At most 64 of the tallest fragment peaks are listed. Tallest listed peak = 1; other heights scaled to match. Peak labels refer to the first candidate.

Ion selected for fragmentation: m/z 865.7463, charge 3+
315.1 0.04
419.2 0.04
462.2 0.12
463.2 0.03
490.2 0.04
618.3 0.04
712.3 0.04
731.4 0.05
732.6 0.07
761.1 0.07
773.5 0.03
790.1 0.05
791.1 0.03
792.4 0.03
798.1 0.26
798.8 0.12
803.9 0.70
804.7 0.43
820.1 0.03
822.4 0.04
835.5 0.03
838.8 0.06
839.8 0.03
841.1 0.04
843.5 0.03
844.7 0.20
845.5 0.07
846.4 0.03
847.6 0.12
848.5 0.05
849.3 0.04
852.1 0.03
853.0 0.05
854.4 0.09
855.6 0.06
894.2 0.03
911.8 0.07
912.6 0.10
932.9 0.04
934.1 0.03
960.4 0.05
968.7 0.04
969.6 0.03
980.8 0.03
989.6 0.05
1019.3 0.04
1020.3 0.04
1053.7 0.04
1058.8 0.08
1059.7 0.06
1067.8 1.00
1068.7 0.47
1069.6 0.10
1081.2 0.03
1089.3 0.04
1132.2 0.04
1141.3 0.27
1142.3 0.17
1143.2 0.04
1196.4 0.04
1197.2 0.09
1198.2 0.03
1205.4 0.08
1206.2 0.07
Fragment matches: 1067.8 (y19++); 803.9 (y21+++); 1141.3 (y20++); 798.1 (y21-H2O+++ or y21-NH3+++); 847.6 (y15++); 462.2 (b4); 1058.8 (y19-H2O++ or y19-NH3++); 790.1 (y14++); 731.4 (y6); 618.3 (y5); 932.9 (b17++); 490.2 (y4); 968.7 (y17++); 419.2 (y3); 315.1 (b3); 463.2 (b4 13C); 773.5 (b7)
Top hit: SVQM[+15.9949]PTLEDDGKGNM[+15.9949]TQIQAPFR (firm)
Chemical formula: C108H175N31O39S2; Precursor mass error: +2.5 ppm; Order not shown by the fragments: S1-V2, P5-T6, D10-Q17, P21-R23

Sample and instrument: The study covers Streptococcus agalactiae FSL S3-026 and Streptococcus dysgalactiae subsp. equisimilis SK1249. The study examines how the multidomain architecture of the Streptococcus dysgalactiae phage endolysin PlySK1249 (amidase, LysM binding and CHAP endopeptidase domains) contributes to lysis and how host cell wall proteases cleave it. LC-MS/MS was used for three purposes: peptidoglycan digests from the full enzyme and truncated constructs, gel bands of proteolysed endolysin, and size-exclusion fractions of a cell wall protein extract, to identify the proteases. Protein digestion was performed with trypsin. Fragment masses are of low resolution, good to about 0.5 m/z.